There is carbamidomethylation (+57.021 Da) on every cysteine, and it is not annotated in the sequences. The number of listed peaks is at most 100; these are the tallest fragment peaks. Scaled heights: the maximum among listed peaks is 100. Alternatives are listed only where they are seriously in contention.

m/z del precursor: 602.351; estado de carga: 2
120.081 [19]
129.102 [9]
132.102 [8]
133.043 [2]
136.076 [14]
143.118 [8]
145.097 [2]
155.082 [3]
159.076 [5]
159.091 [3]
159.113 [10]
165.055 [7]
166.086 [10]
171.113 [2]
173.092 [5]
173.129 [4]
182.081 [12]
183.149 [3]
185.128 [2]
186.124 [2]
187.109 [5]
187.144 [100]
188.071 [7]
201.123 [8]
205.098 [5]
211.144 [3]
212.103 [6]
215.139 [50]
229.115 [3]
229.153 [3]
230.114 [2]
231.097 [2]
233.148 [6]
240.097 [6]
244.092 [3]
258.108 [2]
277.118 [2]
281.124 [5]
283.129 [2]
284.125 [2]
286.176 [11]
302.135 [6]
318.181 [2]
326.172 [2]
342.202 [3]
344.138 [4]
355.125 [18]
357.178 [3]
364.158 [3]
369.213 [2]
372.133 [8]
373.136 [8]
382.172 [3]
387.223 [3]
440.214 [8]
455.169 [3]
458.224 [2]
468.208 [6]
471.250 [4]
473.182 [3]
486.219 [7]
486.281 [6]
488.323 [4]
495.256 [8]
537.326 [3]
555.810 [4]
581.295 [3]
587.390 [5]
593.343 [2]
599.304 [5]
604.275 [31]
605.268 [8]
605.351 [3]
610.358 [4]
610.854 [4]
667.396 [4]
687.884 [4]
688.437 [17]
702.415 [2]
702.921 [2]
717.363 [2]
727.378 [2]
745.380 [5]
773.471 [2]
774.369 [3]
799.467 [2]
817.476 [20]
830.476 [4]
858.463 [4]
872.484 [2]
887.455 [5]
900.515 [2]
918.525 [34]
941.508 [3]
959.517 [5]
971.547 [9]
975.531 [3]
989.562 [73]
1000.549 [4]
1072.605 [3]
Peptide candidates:
#1 TLATETVRSIL | 99%
PTMs: none | Elemental formula: C52H94N14O18 | Theoretical neutral mass: 1202.6871 Da | Explained intensity: 53% | Backbone bonds with an ion: 9 of 10 | Residues whose order the peaks leave open: T1-L2
Assigned peaks:
  132.10 y1
  145.10 int AT-CO
  155.08 int AT-H2O
  173.09 int AT
  173.13 int TV-CO
  185.13 int LA
  187.14 a2
  201.12 int TV
  215.14 b2
  231.10 int TE
  284.13 int ATE-H2O
  286.18 b3
  302.14 int ATE
  369.21 b4-H2O
  387.22 b4
  471.25 b9-H2O 2+
  486.28 y9-H2O 2+
  488.32 y4
  587.39 y5
  593.34 parent-H2O 2+
  599.30 b6-H2O
  688.44 y6
  799.47 y7-H2O
  817.48 y7
  872.48 b8
  900.52 y8-H2O
  918.53 y8
  941.51 b9-H2O
  959.52 b9
  971.55 y9-H2O
  989.56 y9
  1072.61 b10

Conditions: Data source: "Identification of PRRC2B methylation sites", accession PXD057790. The origin of the sample is Homo sapiens. Conditions of this sample: strain: HEK 293T; extract: chymotrypsin digest. Enzyme used for proteolysis: chymotrypsin. Acquisition details: instrument Q Exactive, fragmentation HCD.